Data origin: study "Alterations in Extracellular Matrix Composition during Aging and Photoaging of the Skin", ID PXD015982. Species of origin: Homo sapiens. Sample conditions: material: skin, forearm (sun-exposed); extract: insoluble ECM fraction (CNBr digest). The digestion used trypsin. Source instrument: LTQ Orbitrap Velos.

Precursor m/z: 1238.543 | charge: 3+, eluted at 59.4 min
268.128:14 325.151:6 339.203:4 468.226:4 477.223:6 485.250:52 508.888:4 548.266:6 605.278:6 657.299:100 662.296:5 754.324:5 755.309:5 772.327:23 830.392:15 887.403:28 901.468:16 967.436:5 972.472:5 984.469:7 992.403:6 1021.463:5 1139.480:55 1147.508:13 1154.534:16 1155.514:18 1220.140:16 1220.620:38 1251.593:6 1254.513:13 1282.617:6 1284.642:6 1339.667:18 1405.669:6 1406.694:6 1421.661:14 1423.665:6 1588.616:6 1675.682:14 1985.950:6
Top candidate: GPQGHQGPAGPP(+15.99)GPP(+15.99)GPP(+15.99)GPPGVSGGGYDFGYDGDFYR (confidence 20%) / GPQGHQGPAGPP(+15.99)GPP(+15.99)GPPGPP(+15.99)GVSGGGYDFGYDGDFYR (confidence 20%)
Measured neutral mass: 3712.607 Da
Ion assignments (top candidate): 268.128: int GPP(+15.99), 325.151: int GPP(+15.99)G, 468.226: y(3)-NH3+, 477.223: b(5)+, 485.250: y(3)+, 605.278: b(6)+, 657.299: y(5)+, 662.296: b(7)+, 754.324: y(6)-H2O+, 755.309: y(6)-NH3+, 772.327: y(6)+, 830.392: b(9)+, 887.403: b(10)+, 967.436: b(11)-NH3+, 984.469: b(11)+, 992.403: y(8)+, 1139.480: y(9)+, 1154.534: b(13)+, 1251.593: b(14)+, 1254.513: y(10)+, 1421.661: b(16)+, 1588.616: y(14)+, 1675.682: y(15)+